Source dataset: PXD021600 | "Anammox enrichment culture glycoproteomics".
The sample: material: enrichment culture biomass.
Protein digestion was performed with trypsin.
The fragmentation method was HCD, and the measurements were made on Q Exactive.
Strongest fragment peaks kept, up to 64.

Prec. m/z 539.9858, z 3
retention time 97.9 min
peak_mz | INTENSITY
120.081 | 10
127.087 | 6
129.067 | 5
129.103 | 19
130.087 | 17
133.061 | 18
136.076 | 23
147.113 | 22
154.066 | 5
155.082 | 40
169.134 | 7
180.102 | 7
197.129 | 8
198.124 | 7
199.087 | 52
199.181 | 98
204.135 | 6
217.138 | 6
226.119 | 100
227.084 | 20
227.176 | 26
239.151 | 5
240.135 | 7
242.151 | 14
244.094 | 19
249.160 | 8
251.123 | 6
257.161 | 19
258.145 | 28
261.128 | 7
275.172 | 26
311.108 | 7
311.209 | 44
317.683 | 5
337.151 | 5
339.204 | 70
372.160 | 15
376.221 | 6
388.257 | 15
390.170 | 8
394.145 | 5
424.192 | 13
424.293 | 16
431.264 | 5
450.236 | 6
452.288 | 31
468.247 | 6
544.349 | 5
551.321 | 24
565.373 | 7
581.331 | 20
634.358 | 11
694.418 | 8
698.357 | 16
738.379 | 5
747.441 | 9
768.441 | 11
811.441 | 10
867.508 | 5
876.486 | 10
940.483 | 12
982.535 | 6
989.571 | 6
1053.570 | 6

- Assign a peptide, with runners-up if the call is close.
  LLPGALIELM(ox)YIQK
Estimated confidence: confident, 99%

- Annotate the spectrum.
  y1-H2O 129.10 | y1-NH3 130.09 | Imm-Y 136.08 | y1 147.11 | a2 199.18 | internal-PGA 226.12 | b2 227.18 | internal-GAL 242.15 | y2-H2O 257.16 | y2-NH3 258.15 | y2 275.17 | internal-LPGA 339.20 | internal-ELM(ox)-H2O 372.16 | y3 388.26 | internal-ELM(ox) 390.17 | internal-LM(ox)Y 424.19 | a5 424.29 | b5 452.29 | y4 551.32 | b6 565.37 | internal-PGALIE 581.33 | y5-CH4SO 634.36 | y5 698.36 | y6-CH4SO 747.44 | y6 811.44 | y7-CH4SO 876.49 | y7 940.48 | y8-CH4SO 989.57 | y8 1053.57

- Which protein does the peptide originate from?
  Putative outer membrane protein (OMP) (KSMBR1_1628, Q1PZX1, Kuenenia stuttgartiensis), residues 313 to 326; it is shared, with other genes numbering 1.

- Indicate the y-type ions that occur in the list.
  y1, y2, y3, y4, y5, y6, y7 and y8.

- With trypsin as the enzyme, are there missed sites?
  No site was missed.